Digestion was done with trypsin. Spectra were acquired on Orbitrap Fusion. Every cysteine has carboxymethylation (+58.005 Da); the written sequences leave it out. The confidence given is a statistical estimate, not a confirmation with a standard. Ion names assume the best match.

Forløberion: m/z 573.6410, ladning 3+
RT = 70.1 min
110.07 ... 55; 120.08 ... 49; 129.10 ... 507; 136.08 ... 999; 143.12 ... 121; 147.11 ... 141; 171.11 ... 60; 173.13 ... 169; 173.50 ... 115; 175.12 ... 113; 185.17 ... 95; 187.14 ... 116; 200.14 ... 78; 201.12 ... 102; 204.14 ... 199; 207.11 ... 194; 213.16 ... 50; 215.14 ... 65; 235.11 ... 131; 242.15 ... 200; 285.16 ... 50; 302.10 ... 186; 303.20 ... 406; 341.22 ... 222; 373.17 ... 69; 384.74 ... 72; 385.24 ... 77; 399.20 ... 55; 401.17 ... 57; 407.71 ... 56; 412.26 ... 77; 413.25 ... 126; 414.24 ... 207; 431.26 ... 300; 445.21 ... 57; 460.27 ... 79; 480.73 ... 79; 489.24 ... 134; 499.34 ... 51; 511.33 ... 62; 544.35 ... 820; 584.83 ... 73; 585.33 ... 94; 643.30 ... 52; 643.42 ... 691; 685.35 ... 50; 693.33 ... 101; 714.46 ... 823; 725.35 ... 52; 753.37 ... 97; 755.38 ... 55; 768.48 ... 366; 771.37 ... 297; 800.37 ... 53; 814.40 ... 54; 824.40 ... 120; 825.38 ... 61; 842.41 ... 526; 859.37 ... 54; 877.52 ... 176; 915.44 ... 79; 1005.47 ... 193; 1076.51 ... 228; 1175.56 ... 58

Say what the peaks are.
y1+ at 147.11; y2+ at 204.14; y3+ at 303.20; y4+ at 431.26; y5+ at 544.35; y6+ at 643.42; y7+ at 714.46; y8+ at 877.52; b2+ at 200.14; b7++ at 285.16; b9+ at 771.37; b10+ at 842.41; b11+ at 1005.47; b12+ at 1076.51; y1-H2O+ at 129.10; y4-H2O+ at 413.25; y4-NH3+ at 414.24; b3-H2O++ at 120.08; b10-H2O+ at 824.40; b10-NH3+ at 825.38; internal AV-CO at 143.12; internal AV at 171.11; internal VI-CO at 185.17; internal AY-CO at 207.11; internal VI at 213.16; internal AY at 235.11; internal IQ at 242.15; internal VIQ at 341.22; internal AVIQ at 412.26; immonium Y at 136.08

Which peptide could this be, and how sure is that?
AKGPGGTSDAYAVIQVGK
Conf.: 0.99
Other candidates: none close

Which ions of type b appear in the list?
b2, b7, b9, b10, b11 and b12.

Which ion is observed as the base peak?
For m/z 136.08, the assignment is immonium Y: the immonium ion of tyrosine.

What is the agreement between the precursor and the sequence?
The m/z should be 573.6406 in theory, so the error is +0.7 ppm.